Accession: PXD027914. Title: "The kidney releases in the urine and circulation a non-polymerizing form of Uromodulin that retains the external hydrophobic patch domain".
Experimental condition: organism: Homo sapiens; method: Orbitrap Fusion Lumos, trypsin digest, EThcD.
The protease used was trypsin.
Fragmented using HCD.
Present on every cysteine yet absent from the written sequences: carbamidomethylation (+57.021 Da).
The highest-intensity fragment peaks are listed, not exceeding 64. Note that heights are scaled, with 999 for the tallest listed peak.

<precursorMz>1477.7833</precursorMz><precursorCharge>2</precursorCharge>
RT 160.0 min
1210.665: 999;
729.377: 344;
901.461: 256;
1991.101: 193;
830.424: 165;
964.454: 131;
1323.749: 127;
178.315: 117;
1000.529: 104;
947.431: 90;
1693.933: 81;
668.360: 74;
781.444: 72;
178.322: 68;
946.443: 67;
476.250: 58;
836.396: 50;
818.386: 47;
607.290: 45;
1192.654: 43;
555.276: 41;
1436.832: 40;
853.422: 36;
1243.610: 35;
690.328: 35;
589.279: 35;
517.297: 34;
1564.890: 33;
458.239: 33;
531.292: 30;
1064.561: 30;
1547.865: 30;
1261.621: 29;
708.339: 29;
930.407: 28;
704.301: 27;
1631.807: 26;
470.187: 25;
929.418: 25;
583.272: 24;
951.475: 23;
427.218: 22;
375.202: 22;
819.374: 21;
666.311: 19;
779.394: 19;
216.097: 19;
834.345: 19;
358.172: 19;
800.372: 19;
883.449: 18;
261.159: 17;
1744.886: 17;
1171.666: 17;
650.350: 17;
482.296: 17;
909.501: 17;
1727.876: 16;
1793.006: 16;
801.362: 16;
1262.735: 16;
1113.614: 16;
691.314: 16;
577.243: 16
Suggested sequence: FINTMTQQPTVEQLIPLVATPDQELK (confidence 99%)
Modified residues: none; Elemental formula: C132H216N32O42S; Mass error: +1.7 ppm; Intensity explained: 85%; Cleavages seen: 19 of 25; Observed mass: 2953.552 Da; Residues whose order the peaks leave open: F1-I2, P9-T10, P21-D22, Q23-K26
What each peak is: 517.297 (y4), 729.377 (y6), 830.424 (y7), 901.461 (y8), 1000.529 (y9), 1113.614 (y10), 1210.665 (y11), 1323.749 (y12), 1436.832 (y13), 1564.890 (y14), 1693.933 (y15), 1793.006 (y16), 1991.101 (y18), 261.159 (b2), 375.202 (b3), 476.250 (b4), 607.290 (b5), 708.339 (b6), 836.396 (b7), 964.454 (b8), 1261.621 (b11), 1631.807 (b14), 1744.886 (b15), 883.449 (y8-18), 1192.654 (y11-18), 1547.865 (y14-17), 358.172 (b3-17), 458.239 (b4-18), 589.279 (b5-18), 690.328 (b6-18), 691.314 (b6-17), 818.386 (b7-18), 819.374 (b7-17), 946.443 (b8-18), 947.431 (b8-17), 1243.610 (b11-18), 1727.876 (b15-17), 216.097 (internal NT), 427.218 (internal PTVE), 470.187 (internal PDQE), 482.296 (internal PLVAT), 555.276 (internal PTVEQ), 583.272 (internal PDQEL), 668.360 (internal PTVEQL)